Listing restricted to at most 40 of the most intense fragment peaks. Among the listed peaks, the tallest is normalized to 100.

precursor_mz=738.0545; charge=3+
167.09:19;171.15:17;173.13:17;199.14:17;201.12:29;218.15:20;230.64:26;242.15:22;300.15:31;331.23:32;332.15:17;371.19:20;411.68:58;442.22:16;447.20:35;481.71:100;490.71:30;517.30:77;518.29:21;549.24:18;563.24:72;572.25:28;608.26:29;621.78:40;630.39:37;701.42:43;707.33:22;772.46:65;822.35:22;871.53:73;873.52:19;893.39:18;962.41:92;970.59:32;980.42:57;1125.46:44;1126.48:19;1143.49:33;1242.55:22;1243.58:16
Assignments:
ion	m/z
b8-H2O(2+)	481.71
b8-H2O	962.41
y5	517.30
y9	871.53
b9-H2O(2+)	563.24
y8	772.46
b6(2+)	411.68
b8	980.42
b9-H2O	1125.46
y7	701.42
b10(2+)	621.78
y6	630.39
b7(2+)	447.20
b9	1143.49
y10	970.59
y3	331.23
internal LGE	300.15
b8(2+)	490.71
y2-NH3	201.12
b4	608.26
b9(2+)	572.25
y4(2+)	230.64
b10	1242.55
internal VAA	242.15
b6	822.35
b5	707.33
y2	218.15
internal ALGE	371.19
b7	893.39
internal VV	199.14
b2	332.15
internal VV-CO	171.15
Candidates, best first:
1) HH[Carbamidomethyl]FEVDASYVVVAALGELAK [unlikely]
2) H[Carbamidomethyl]HFEVDASYVVVAALGELAK [unlikely]
3) [Carbamidomethyl]-HHFEVDASYVVVAALGELAK [unlikely]

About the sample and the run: The biological material was derived from Escherichia coli. Enzymatic digestion was performed using trypsin. Instrument and fragmentation method: Q Exactive, HCD.